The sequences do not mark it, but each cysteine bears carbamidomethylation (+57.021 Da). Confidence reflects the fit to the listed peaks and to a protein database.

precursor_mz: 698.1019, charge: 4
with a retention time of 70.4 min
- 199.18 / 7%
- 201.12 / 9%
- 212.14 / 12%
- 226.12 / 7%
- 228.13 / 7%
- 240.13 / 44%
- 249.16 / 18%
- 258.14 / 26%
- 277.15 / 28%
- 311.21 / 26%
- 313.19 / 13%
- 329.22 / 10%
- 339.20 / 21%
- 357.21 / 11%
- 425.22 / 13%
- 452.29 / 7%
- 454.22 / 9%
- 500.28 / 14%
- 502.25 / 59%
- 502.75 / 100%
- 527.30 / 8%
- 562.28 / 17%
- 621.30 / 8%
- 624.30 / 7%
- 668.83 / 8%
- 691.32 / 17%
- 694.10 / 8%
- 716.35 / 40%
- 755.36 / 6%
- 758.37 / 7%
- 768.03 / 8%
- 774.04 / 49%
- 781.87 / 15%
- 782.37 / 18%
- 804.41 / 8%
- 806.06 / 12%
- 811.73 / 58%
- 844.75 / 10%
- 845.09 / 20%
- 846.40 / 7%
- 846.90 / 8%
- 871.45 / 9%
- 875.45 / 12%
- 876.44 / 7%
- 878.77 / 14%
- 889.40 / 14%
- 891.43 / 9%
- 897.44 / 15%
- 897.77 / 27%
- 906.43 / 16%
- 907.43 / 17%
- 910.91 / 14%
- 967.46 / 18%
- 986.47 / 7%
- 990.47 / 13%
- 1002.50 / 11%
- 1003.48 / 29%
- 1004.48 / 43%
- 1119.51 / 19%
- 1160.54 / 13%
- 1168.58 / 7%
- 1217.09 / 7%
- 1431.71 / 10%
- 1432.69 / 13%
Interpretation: VGTVIGSNKLEQ[Deamidated]MPSKEDAIEHFMK
Est. probability: 0.98
Precursor error: +0.3 ppm
Protein match: Poly [ADP-ribose] polymerase 1 (PARP1, P09874)
Organism: Homo sapiens
Measured neutral mass: 2788.378 Da
Peak labels: y3 (425.22); y4 (562.28); y5 (691.32); y6 (804.41); y7 (875.45); y8 (990.47); y9 (1119.51); y10²⁺ (624.30); y12 (1431.71); y12²⁺ (716.35); y13²⁺ (781.87); y14²⁺ (846.40); y15²⁺ (910.91); y16²⁺ (967.46); y20²⁺ (1160.54); y20³⁺ (774.04); y21²⁺ (1217.09); y21³⁺ (811.73); y22³⁺ (844.75); y24³⁺ (897.44); b3 (258.14); b4 (357.21); b3-H2O (240.13); b4-H2O (339.20); b5-H2O (452.29); a4 (329.22); internal-TV (201.12); internal-PSK (313.19); y13²⁺+i (782.37); y22³⁺+i (845.09); y14²⁺+i (846.90); y24³⁺+i (897.77)

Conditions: Sample species: Homo sapiens. enzyme=trypsin. Fragmentation was carried out by HCD.